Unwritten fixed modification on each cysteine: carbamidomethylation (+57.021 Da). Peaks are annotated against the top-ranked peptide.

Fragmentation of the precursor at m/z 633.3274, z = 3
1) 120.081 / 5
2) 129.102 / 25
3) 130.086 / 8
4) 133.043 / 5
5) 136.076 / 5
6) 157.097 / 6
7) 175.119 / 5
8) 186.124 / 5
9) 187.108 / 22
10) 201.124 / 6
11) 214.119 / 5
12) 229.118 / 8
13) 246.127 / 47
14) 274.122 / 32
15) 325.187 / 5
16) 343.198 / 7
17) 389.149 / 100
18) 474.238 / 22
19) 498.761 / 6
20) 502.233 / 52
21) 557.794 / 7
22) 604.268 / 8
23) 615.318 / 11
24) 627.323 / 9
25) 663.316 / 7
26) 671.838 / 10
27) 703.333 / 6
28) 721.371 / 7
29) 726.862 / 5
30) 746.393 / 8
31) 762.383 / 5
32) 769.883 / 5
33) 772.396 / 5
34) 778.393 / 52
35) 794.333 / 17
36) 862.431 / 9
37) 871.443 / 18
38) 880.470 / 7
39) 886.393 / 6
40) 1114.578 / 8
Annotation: nothing assigned
Candidates: not identified
Neutral mass: 1896.960 Da

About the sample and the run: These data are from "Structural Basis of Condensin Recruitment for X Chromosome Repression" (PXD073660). The biological material was derived from Caenorhabditis elegans. Recombinant proteins cross-linked with 0.5 mM BS3, cross-linked bands excised from SDS-PAGE, in-gel trypsin digest; Vanquish Neo with 50 cm µPAC Neo column, 60 min gradient; Orbitrap Ascend DDA, stepped HCD. Experimental condition: treatment: BS3 cross-linking; dose: 0.5 mM BS3; extract: in-gel trypsin digest of cross-linked bands. Peptides were produced with trypsin as the protease. Acquisition was done on Orbitrap Ascend.